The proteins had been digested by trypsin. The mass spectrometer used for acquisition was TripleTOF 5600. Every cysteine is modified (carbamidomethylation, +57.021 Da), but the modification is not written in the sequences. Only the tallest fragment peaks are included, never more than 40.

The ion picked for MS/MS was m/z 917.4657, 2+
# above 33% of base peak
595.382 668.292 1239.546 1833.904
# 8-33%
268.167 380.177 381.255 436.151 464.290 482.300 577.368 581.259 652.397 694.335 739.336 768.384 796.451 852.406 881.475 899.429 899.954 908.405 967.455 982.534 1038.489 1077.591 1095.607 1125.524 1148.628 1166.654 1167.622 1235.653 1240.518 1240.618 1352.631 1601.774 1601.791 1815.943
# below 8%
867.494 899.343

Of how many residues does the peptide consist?
It contains 19 residues.

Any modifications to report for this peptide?
Reportable modification: yes; oxidation on M17.

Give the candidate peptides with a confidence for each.
TLPGLIGGSADLASSNM[Oxidation]TL (confident)

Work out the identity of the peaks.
{"268.167": "internal LPG", "436.151": "internal SSNM[Oxidation]", "464.290": "b5-H2O", "482.300": "b5", "577.368": "b6-H2O", "581.259": "y5", "595.382": "b6", "652.397": "b7", "668.292": "y6", "739.336": "y7", "796.451": "b9", "852.406": "y8", "867.494": "b10", "967.455": "y9", "982.534": "b11", "1038.489": "y10", "1077.591": "b12-H2O", "1095.607": "b12", "1125.524": "y11", "1148.628": "b13-H2O", "1166.654": "b13", "1235.653": "b14-H2O", "1239.546": "y13", "1352.631": "y14", "1601.791": "b17"}

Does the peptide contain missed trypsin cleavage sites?
No, none.

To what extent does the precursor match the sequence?
The calculated m/z comes out at 917.4668, for an error of -1.2 ppm.